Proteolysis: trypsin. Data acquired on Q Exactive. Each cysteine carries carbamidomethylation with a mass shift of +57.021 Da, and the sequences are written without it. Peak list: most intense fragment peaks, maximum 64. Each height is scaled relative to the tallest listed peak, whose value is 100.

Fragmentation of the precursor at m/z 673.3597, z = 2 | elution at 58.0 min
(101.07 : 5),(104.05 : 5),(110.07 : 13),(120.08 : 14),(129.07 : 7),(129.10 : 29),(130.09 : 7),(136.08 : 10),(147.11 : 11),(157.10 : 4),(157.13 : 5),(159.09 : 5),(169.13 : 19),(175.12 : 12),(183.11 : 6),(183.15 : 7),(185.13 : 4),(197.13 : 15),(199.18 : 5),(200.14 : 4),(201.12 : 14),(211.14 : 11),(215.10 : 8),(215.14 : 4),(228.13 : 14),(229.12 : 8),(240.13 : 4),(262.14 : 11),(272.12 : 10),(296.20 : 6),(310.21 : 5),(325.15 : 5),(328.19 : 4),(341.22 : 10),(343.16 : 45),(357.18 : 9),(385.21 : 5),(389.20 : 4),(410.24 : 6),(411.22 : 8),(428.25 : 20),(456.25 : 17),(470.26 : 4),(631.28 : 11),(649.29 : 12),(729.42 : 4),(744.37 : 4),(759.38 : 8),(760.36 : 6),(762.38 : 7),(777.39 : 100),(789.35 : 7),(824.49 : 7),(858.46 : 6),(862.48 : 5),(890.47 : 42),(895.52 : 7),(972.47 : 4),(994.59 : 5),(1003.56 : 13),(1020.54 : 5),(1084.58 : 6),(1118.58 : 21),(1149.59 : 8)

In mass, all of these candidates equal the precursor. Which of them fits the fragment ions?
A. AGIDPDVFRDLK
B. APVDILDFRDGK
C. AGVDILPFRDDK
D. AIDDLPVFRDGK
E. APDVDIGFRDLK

Choose C, AGVDILPFRDDK. Matched b and y fragment ions: 3 for A, 1 for B, 12 for C, 2 for D and 1 for E.

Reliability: 99%
Fragment annotation: a2 at 101.07, immonium F at 120.08, b2 at 129.07, y1-H2O at 129.10, y1-NH3 at 130.09, y1 at 147.11, GV internal at 157.10, LP-CO internal at 183.15, a3 at 200.14, DI-CO internal at 201.12, LP internal at 211.14, VD internal at 215.10, b3 at 228.13, DI internal at 229.12, y2 at 262.14, GVD internal at 272.12, b4-H2O at 325.15, VDI internal at 328.19, b4 at 343.16, GVDI internal at 385.21, y6^2 at 389.20, a5 at 428.25, b5 at 456.25, PFRDD internal at 631.28, y6-H2O at 759.38, y6-NH3 at 760.36, y6 at 777.39, y7 at 890.47, y8 at 1003.56, b10 at 1084.58, y9 at 1118.58